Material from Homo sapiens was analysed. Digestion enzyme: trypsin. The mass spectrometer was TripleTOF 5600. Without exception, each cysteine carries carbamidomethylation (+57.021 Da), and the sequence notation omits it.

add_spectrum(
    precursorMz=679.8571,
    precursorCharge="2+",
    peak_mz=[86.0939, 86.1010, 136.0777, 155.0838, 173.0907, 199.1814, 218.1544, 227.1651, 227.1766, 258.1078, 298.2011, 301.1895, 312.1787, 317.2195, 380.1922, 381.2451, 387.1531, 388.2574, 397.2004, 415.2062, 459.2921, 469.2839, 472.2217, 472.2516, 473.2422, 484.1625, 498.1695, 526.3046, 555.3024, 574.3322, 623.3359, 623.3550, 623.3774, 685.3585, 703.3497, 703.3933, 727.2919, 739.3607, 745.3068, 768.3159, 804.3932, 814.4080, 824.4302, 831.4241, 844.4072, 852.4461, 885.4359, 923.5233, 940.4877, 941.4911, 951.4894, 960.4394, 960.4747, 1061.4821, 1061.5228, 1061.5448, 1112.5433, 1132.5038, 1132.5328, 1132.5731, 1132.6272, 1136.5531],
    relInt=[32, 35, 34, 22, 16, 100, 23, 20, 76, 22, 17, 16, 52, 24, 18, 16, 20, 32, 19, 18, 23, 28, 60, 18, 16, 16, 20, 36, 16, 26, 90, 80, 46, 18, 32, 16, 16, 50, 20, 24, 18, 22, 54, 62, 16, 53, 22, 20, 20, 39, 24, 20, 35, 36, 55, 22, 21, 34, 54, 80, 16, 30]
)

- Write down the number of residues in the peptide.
  It has 13 residues.

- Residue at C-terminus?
  Lysine, K.

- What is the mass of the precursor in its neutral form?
  1357.700 Da, calculated as (m/z − 1.00728) × 2.

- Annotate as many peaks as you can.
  {"y3+ +VAK": 317.22, "y4+ +A": 388.26, "y5+ +A": 459.29, "y7+ +ED": 703.35, "y8+ +Q": 831.42, "y9+ +E": 960.47, "y10+ +T": 1061.52, "y11+ +A": 1132.53, "b2+ +LL": 227.18, "y7-H2O+": 685.36, "y8-NH3+": 814.41, "y9-NH3++": 472.22, "b4-H2O+": 381.25, "a2+": 199.18, "internal DAA": 258.11, "internal EQE": 387.15, "immonium L/I": 86.09}

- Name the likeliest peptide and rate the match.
  LLATEQEDAAVAK
Confidence in the match: 99%

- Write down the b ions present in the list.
  b2.